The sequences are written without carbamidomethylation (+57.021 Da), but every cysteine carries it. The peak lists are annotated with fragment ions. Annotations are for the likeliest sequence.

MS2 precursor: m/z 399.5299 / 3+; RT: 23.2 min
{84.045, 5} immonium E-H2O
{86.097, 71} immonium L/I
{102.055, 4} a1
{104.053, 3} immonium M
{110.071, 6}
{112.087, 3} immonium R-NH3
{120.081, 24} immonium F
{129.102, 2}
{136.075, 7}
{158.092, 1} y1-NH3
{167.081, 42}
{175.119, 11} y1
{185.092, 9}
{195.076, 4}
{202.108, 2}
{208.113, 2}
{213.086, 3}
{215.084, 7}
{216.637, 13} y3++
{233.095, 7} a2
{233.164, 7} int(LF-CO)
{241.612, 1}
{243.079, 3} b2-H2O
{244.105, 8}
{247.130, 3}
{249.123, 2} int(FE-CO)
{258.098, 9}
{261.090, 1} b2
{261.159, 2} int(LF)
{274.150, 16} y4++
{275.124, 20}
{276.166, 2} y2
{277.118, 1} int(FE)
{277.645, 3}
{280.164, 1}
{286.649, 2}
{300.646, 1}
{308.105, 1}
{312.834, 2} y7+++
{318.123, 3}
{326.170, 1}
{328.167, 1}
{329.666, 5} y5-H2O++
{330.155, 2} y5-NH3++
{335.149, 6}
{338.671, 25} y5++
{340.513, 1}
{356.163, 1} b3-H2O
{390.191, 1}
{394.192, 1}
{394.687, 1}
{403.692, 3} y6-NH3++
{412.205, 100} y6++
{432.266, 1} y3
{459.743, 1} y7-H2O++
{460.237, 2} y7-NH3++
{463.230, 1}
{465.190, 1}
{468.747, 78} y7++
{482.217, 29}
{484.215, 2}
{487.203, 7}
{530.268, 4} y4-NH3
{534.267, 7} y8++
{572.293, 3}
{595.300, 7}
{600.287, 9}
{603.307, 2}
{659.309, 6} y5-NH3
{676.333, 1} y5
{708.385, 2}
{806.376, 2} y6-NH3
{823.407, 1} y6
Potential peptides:
1) EMLFEDRTR - very strong, 99%
Modified residues: none
Formula: C50H81N15O17S
Theoretical neutral mass: 1195.5656 Da
Precursor mass error: +1.9 ppm
Bonds covered: 8 of 8
Protein: Lysine-specific demethylase RSBN1L (RSBN1L, Q6PCB5)
Position in protein: 561-569
Observed mass: 1195.568 Da

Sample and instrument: This sample is of Homo sapiens origin. Protein interactome samples (immunoprecipitation and other strategies) from HEK293T cells, digested and analysed by LC-MS/MS on a Q Exactive. Sample conditions: strain: HEK293T; material: cells. Proteins were proteolysed with trypsin. Fragmentation mode: HCD.